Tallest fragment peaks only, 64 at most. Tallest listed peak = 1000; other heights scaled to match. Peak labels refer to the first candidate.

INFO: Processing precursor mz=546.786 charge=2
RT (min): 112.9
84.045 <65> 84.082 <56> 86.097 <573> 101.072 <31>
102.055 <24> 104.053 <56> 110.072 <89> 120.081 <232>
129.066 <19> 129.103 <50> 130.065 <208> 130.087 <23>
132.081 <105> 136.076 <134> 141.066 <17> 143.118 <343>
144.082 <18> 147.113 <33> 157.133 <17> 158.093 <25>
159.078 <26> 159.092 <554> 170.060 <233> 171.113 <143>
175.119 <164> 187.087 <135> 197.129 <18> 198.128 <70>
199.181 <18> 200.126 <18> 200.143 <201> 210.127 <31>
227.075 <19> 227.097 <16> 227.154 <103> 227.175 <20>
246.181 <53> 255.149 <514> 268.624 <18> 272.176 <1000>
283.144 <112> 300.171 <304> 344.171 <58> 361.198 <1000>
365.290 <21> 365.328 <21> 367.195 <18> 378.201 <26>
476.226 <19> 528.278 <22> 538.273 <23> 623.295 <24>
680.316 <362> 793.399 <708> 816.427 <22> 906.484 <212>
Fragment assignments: imm L/I 86.10 | imm F 120.08 | internal-IG-CO 143.12 | y1-NH3 158.09 | imm W 159.09 | internal-IG 171.11 | y1 175.12 | internal-LI-CO 199.18 | internal-LI 227.18 | a2 272.18 | b2 300.17 | y2-NH3 344.17 | y2 361.20 | y3 476.23 | precursor-NH3(2+) 538.27 | y4 623.30 | y5 680.32 | y6 793.40 | y7 906.48
Putative peptide: WLIGFDWR (confident, 99%)
PTMs: none; Matched intensity: 69%; Bonds covered: 7 of 7; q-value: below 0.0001; Protein's organism: Paracoccus denitrificans; Neutral mass: 1091.557 Da; Order not fixed by the main ion series: none

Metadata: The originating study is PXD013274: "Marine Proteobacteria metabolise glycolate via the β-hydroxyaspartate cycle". The sample originates from Paracoccus denitrificans PD1222. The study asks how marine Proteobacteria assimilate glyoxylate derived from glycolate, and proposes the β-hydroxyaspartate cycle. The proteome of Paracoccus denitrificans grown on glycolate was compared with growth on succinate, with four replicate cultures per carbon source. Experimental condition: strain: PD1222; material: cells; time: mid-exponential phase; extract: SDS lysate, tryptic peptides (SP3). Peptides were produced with trypsin as the protease. The instrument in this experiment was Q Exactive.